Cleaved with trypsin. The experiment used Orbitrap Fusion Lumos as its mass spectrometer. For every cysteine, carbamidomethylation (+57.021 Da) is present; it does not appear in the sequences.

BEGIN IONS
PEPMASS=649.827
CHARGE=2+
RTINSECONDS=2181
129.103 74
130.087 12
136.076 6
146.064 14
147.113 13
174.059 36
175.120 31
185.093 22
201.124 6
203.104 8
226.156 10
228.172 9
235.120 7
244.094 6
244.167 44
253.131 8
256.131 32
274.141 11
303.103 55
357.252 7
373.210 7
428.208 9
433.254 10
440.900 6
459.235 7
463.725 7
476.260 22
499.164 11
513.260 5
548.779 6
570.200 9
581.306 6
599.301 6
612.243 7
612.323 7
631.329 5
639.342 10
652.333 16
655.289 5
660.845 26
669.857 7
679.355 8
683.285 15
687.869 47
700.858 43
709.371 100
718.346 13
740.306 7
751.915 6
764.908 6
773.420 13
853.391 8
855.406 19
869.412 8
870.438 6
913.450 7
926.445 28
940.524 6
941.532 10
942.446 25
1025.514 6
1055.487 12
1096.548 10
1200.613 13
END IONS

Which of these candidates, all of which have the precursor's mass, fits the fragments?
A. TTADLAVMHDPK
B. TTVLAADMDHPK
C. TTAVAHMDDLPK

Candidate C, TTAVAHMDDLPK. Compare the matched b and y ions: 10 for A, 7 for B and 18 for C.

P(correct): 99%
Ions assigned:
129.10	y1-H2O
130.09	y1-NH3
147.11	y1
185.09	b2-H2O
203.10	b2
226.16	y2-H2O
244.17	y2
256.13	b3-H2O
274.14	b3
357.25	y3
373.21	b4
428.21	y7++
463.73	y8++
499.16	internal HMDD
513.26	y9++
548.78	y10++
581.31	b6
599.30	y11++
718.35	y6
855.41	y7
926.45	y8
1025.51	y9
1055.49	b10
1096.55	y10